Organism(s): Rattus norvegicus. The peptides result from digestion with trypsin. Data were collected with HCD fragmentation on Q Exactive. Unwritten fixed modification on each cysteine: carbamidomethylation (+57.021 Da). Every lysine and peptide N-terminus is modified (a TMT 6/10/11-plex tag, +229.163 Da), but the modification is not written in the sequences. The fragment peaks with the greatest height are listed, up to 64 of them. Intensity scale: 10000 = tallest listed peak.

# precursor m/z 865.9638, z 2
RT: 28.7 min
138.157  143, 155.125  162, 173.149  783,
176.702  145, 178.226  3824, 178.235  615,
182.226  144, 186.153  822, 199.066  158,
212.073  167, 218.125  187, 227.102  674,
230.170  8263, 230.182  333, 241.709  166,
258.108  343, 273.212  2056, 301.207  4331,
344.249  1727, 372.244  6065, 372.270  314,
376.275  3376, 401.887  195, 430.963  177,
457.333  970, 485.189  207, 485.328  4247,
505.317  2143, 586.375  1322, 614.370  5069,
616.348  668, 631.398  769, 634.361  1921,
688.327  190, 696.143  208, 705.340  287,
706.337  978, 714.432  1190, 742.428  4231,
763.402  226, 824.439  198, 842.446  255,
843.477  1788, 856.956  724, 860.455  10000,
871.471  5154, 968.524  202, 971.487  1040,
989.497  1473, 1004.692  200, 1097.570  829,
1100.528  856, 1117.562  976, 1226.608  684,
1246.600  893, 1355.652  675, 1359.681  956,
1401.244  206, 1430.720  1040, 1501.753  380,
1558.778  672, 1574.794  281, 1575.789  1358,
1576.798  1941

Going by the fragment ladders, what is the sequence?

Precursor m/z = 865.9638, charge = 2+, neutral mass = 1729.913 Da.

y ladder (C-terminus first), start = water + proton (19.018):
y1 376.275: +357.257 = K(+229.16)
y2 505.317: +129.042 = E
y3 634.361: +129.044 = E
y4 763.402: +129.041 = E
y5 860.455: +97.053 = P
y6 989.497: +129.042 = E
y7 1117.562: +128.065 = Q
y8 1246.600: +129.038 = E
y9 1359.681: +113.081 = L/I
y10 1430.720: +71.039 = A
From: last y ion; to: whole peptide (MH+); difference: 300.20 = A with the terminal +229.16

Stepping through the b ions from the N-terminus, beginning from a proton (1.007):
b1 301.207: +300.200 = A with the terminal +229.16
b2 372.244: +71.037 = A
b3 485.328: +113.084 = L/I
b4 614.370: +129.042 = E
b5 742.428: +128.058 = Q
b6 871.471: +129.043 = E
b7 968.524: +97.053 = P
b8 1097.570: +129.046 = E
b9 1226.608: +129.038 = E
b10 1355.652: +129.044 = E
The last b ion falls 357.26 short of MH+ minus water, which corresponds to K(+229.16)

Record: peptide AALEQEPEEEK, matched; mass 1729.914 Da, calculated. The masses do not tell L from I, so that choice is not read from the ladders.

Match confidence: very strong
What each peak is:
860.455  y5
230.170  cleaved tag
372.244  b2
871.471  b6
614.370  b4
301.207  b1
485.328  b3
742.428  b5
376.275  y1
505.317  y2
273.212  a1
634.361  y3
843.477  a6
344.249  a2
989.497  y6
586.375  a4
714.432  a5
971.487  y6-H2O
1430.720  y10
1117.562  y7
457.333  a3
1359.681  y9
1246.600  y8
1100.528  y7-NH3
1097.570  b8
856.956  precursor-H2O++
1226.608  b9
1355.652  b10
227.102  EP internal
616.348  y3-H2O
258.108  EQ internal
842.446  y5-H2O
763.402  y4
485.189  EPEE internal
968.524  b7